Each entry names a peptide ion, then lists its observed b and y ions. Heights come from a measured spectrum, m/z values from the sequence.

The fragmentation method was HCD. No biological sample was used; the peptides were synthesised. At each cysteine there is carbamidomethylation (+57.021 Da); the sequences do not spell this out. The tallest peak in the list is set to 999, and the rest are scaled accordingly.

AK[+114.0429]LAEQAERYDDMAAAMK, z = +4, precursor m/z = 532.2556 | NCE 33
147.11 629 y(1)
278.15 420 y(2)
311.66 60 y(6)^2
314.18 460 b(2)
349.19 350 y(3)
420.23 629 y(4)
427.27 490 b(3)
491.26 659 y(5)
498.30 270 b(4)
586.27 90 y(10)^2
622.31 210 y(6)
627.35 340 b(5)
650.79 380 y(11)^2
686.31 999 y(12)^2
737.33 60 y(7)
750.33 500 y(13)^2
752.85 460 b(12)^2
814.86 190 y(14)^2
818.38 80 b(13)^2
826.44 70 b(7)
850.37 90 y(15)^2

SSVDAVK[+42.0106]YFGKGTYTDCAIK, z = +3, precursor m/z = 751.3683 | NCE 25
147.11 70 y(1)
175.07 110 b(2)
260.20 20 y(2)
389.17 70 b(4)
460.20 30 b(5)
491.26 20 y(4)
578.79 50 y(10)^2
607.30 90 y(11)^2
680.83 70 y(12)^2
707.34 20 y(6)
729.38 60 b(7)
762.36 200 y(13)^2
847.42 549 y(14)^2
896.95 390 y(15)^2
932.47 410 y(16)^2
989.98 999 y(17)^2
1028.47 70 y(9)
1039.51 400 b(9)
1083.03 50 y(19)^2
1213.59 30 y(11)

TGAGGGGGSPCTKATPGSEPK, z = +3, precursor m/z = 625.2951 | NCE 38
147.11 130 y(1)
159.08 999 b(2)
230.11 140 b(3)
244.17 899 y(2)
307.66 30 y(6)^2
344.16 10 b(5)
373.21 20 y(3)
460.24 30 y(4)
517.26 60 y(5)
588.29 60 y(11)^2
614.31 619 y(6)
636.82 410 y(12)^2
680.33 60 y(13)^2
708.84 50 y(14)^2
715.36 150 y(7)
737.35 100 y(15)^2
765.86 90 y(16)^2
786.40 180 y(8)
794.38 80 y(17)^2
822.89 150 y(18)^2
858.40 20 y(19)^2
914.49 100 y(9)
1015.54 120 y(10)
1159.52 10 b(14)
1175.57 40 y(11)
1272.63 150 y(12)
1359.66 10 y(13)

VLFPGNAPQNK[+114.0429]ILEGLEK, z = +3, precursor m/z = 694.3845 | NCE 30
147.11 30 y(1)
213.16 400 b(2)
276.16 30 y(2)
360.23 50 b(3)
446.26 80 y(4)
522.31 10 y(8)^2
575.30 80 y(5)
579.33 10 y(9)^2
688.39 150 y(6)
691.89 160 y(11)^2
727.40 50 y(12)^2
784.43 30 y(13)^2
801.47 90 y(7)
812.94 60 y(14)^2
861.46 999 y(15)^2
935.00 360 y(16)^2
1043.61 20 y(8)
1157.65 20 y(9)
1382.76 90 y(11)

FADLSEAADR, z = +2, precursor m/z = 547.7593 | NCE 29
175.12 130 y(1)
219.11 390 b(2)
334.14 699 b(3)
361.18 40 y(3)
432.22 210 y(4)
447.22 30 b(4)
561.26 220 y(5)
648.29 919 y(6)
761.38 320 y(7)
876.41 999 y(8)
947.44 300 y(9)

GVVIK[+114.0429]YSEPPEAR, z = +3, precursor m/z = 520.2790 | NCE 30
157.10 180 b(2)
175.12 40 y(1)
236.63 50 y(4)^2
246.16 120 y(2)
256.17 180 b(3)
285.16 589 y(5)^2
369.25 30 b(4)
375.20 30 y(3)
472.25 400 y(4)
569.30 999 y(5)
595.79 170 y(9)^2
611.39 40 b(5)
652.34 110 y(10)^2
698.35 90 y(6)
701.87 40 y(11)^2
774.45 10 b(6)
785.38 250 y(7)
861.48 10 b(7)
948.44 290 y(8)
990.53 30 b(8)
1190.58 30 y(9)

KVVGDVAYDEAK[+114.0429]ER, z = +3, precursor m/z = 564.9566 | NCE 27
175.12 190 y(1)
228.17 60 b(2)
273.65 50 y(3)^2
299.68 20 b(6)^2
304.16 230 y(2)
309.17 100 y(4)^2
327.24 70 b(3)
335.20 40 b(7)^2
373.69 40 y(5)^2
384.26 30 b(4)
431.21 120 y(6)^2
474.25 30 b(9)^2
499.29 220 b(5)
512.74 220 y(7)^2
546.30 639 y(3)
548.26 90 y(8)^2
598.36 539 b(6)
617.34 749 y(4)
669.39 999 b(7)
733.35 90 y(12)^2
746.38 569 y(5)
782.88 30 y(13)^2
832.46 170 b(8)
861.41 889 y(6)
947.48 230 b(9)
1024.47 370 y(7)
1076.53 70 b(10)
1095.51 130 y(8)